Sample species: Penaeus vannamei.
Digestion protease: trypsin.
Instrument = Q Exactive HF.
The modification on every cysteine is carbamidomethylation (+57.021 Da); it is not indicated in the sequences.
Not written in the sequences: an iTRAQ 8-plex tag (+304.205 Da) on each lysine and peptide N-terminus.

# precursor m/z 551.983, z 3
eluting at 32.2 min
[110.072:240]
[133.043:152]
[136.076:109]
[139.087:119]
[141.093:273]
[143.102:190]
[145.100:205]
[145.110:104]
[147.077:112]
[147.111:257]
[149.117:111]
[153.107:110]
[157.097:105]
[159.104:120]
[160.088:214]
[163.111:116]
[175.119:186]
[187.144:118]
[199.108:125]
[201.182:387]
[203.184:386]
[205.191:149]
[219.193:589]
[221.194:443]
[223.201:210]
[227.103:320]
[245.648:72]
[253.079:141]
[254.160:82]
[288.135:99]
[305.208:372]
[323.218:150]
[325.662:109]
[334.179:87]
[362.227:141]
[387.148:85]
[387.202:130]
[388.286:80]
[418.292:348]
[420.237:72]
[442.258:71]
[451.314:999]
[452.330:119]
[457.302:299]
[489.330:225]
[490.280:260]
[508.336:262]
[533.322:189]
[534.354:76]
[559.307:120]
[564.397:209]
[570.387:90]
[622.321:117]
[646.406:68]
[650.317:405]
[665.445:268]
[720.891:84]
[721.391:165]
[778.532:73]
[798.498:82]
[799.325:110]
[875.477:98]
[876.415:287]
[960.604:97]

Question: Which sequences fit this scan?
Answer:
1. GQCPEITLK [99%]

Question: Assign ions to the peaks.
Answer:
immonium C(cam): 133.04
intact tag: 305.21
b1: 362.23
y1: 451.31
y2: 564.40
a3: 622.32
b3: 650.32
y3: 665.45
y4: 778.53
b5: 876.42

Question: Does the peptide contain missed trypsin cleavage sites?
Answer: It has none.

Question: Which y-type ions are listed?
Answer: y1, y2, y3 and y4.

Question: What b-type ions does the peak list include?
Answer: b1, b3 and b5.

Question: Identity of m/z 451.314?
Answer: The peak at m/z 451.314 is y1: the last residue (K), charge 1+.